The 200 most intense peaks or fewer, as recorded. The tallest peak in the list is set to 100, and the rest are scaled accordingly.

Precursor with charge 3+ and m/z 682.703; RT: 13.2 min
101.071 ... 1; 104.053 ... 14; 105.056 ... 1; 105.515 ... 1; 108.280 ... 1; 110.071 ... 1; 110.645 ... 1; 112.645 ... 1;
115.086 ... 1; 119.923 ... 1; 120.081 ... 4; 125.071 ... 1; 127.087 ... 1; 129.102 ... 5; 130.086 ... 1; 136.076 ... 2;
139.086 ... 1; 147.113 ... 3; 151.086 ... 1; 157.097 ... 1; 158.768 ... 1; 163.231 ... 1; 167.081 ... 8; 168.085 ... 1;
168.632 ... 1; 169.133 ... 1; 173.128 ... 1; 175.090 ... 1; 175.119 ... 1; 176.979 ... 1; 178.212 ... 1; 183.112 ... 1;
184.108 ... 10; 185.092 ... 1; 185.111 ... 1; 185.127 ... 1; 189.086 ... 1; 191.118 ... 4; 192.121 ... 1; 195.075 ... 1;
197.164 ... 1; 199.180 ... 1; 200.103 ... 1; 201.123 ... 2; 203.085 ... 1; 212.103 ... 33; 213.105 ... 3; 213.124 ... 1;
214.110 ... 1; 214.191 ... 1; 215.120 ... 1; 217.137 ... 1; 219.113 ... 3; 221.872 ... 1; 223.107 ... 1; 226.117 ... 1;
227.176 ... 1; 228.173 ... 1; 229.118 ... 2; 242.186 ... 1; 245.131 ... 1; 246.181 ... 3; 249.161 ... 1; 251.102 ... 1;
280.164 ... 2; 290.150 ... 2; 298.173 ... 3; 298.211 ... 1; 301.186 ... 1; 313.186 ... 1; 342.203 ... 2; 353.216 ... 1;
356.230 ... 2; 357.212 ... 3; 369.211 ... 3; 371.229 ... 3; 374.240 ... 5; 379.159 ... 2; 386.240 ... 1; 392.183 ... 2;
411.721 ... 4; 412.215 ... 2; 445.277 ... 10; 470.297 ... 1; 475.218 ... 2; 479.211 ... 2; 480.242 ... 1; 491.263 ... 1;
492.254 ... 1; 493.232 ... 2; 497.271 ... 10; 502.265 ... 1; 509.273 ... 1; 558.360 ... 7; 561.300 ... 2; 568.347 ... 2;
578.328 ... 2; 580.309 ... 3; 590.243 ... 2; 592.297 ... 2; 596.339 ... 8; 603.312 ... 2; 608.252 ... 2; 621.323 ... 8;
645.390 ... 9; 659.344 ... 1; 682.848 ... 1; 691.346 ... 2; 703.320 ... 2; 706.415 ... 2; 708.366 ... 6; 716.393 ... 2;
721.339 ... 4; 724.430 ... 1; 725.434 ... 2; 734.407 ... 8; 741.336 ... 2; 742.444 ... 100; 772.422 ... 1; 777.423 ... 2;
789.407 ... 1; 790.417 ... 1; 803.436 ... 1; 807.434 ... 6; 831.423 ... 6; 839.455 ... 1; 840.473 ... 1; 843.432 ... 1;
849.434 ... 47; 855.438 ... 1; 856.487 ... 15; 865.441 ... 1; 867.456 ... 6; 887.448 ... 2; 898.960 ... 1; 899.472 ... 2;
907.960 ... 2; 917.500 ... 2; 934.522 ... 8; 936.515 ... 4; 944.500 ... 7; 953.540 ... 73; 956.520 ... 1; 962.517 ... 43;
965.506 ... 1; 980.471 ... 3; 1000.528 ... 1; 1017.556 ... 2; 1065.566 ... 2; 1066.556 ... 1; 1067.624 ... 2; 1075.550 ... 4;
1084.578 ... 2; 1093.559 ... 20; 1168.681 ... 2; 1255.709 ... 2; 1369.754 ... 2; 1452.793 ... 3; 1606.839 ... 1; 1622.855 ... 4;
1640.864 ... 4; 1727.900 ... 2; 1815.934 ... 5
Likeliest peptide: KLESYLDLMPNPSLAQVK
Estimated confidence: 99%
Lower-ranked matches: none found
Elemental formula: C92H152N22O28S | Matched intensity: 78% | Neutral mass: 2045.087 Da | Order not fixed by the main ion series: K1-L2, S4-Y5
Ion assignments: 742.444 (y7), 953.540 (y9), 849.434 (b7), 962.517 (b8), 212.103 (int PN), 1093.559 (b9), 856.487 (y8), 104.053 (M immonium), 445.277 (y4), 184.108 (int PN-28), 497.271 (int PSLAQ), 645.390 (y6), 934.522 (a8), 167.081 (int PS-18), 596.339 (int PSLAQV), 621.323 (b5), 734.407 (b6), 944.500 (b8-18), 558.360 (y5), 831.423 (b7-18), 129.102 (y1-18), 374.240 (y3), 1075.550 (b9-18), 936.515 (y9-17), 246.181 (y2), 371.229 (b3), 369.211 (int PSLA), 298.173 (int PSL), 580.309 (int PNPSLA), 357.212 (y3-17), 147.113 (y1), 213.105 (int PN iso1), 201.123 (int SL), 136.076 (Y immonium), 229.118 (int LD), 706.415 (a6), 603.312 (b5-18), 356.230 (y3-18), 280.164 (int PSL-18), 392.183 (int YLD), 1065.566 (a9), 716.393 (b6-18), 1084.578 (y10), 342.203 (int LDL), 479.211 (int SYLD), 493.232 (int LESY), 313.186 (int LAQ), 839.455 (y8-17), 353.216 (b3-18), 200.103 (int AQ), 724.430 (y7-18), 251.102 (int SY), 185.092 (int PS), 217.137 (int LM-28), 130.086 (y1-17), 509.273 (int PNPSL), 157.097 (int PS-28), 242.186 (b2), 223.107 (int SY-28), 105.056 (M immonium iso1), 185.111 (int PN-28 iso1), 245.131 (int LM), 214.191 (a2), 183.112 (int SL-18), 101.071 (Q immonium), 168.085 (int PS-18 iso1), 228.173 (y2-18), 214.110 (int PN iso2), 173.128 (int SL-28), 185.127 (int LA)

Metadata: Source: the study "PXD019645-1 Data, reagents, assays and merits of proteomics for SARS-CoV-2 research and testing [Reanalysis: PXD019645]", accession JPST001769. For digestion, trypsin was used. Analysis was carried out on Orbitrap Fusion Lumos.